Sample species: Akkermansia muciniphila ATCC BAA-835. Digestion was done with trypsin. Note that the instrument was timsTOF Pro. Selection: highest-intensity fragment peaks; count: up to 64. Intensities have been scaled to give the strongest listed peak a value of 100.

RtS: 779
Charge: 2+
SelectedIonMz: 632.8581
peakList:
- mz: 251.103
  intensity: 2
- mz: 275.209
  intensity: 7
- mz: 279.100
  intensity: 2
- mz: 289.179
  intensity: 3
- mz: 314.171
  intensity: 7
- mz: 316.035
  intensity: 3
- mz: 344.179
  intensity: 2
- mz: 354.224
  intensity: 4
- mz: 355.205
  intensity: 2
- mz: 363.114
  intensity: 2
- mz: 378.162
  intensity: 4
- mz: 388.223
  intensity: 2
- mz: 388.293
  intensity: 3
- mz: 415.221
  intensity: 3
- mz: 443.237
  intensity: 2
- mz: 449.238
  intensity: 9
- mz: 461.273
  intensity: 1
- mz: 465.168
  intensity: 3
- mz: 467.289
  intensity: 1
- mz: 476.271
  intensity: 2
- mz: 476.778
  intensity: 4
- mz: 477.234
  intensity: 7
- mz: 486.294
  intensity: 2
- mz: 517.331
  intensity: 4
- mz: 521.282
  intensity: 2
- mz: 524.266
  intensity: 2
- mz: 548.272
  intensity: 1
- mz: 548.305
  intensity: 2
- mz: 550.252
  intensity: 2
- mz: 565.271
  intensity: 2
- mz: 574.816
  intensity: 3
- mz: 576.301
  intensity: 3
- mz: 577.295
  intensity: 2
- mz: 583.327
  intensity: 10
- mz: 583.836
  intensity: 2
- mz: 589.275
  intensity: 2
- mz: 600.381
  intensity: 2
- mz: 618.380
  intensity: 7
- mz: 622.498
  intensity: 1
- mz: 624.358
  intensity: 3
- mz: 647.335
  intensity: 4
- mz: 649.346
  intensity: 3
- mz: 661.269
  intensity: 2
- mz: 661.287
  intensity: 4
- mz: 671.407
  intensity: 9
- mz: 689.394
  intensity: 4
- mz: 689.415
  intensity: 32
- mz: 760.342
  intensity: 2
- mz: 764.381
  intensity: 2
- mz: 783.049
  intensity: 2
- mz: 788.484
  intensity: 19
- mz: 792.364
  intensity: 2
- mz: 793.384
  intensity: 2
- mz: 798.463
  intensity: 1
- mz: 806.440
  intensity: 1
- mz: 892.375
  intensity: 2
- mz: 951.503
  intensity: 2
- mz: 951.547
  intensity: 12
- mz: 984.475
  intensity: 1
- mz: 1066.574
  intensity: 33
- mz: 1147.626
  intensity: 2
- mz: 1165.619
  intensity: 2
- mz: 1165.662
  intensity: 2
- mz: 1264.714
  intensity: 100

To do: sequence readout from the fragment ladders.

Precursor neutral mass is 1263.702 Da (m/z 632.8581, charge state 2+).

y ions: C-terminus first, starting mass water plus a proton (19.018):
y2 275.209: +256.191 = possibly K + K
y3 388.293: +113.084 = L/I
y4 517.331: +129.038 = E
y5 618.380: +101.049 = T
y6 689.415: +71.035 = A
y7 788.484: +99.069 = V
y8 951.547: +163.063 = Y
y9 1066.574: +115.027 = D
y10 1165.662: +99.088 = V
From: last y ion; to: whole peptide (MH+); difference: 99.05 = V

The b series is read from the N-terminus and starts from a proton (1.007):
b ion 314.171: +313.164 = an unresolved gap
b ion 477.234: +163.063 = Y
b ion 576.301: +99.067 = V
b ion 647.335: +71.034 = A

So far the sequence reads VVDYVATEL<gap 256.191>, with masses in place of the unread parts. Read L as L or I.

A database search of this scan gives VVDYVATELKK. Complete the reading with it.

KK weighs 256.190, for the gap of 256.191.
Its calculated mass is 1263.707 Da, and the precursor gives 1263.702.

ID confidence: 99%
What each peak is:
- 1264.714: precursor
- 1066.574: y9
- 689.415: y6
- 788.484: y7
- 951.547: y8
- 583.327: y10^2+
- 449.238: a4
- 671.407: y6-H2O
- 618.380: y5
- 275.209: y2
- 477.234: b4
- 314.171: b3
- 378.162: int VDY
- 517.331: y4
- 647.335: b6
- 388.293: y3
- 574.816: y10-NH3^2+
- 576.301: b5
- 1147.626: y10-H2O
- 344.179: int TEL
- 476.271: y8^2+
- 548.305: a5
- 1165.662: y10
- 600.381: y5-H2O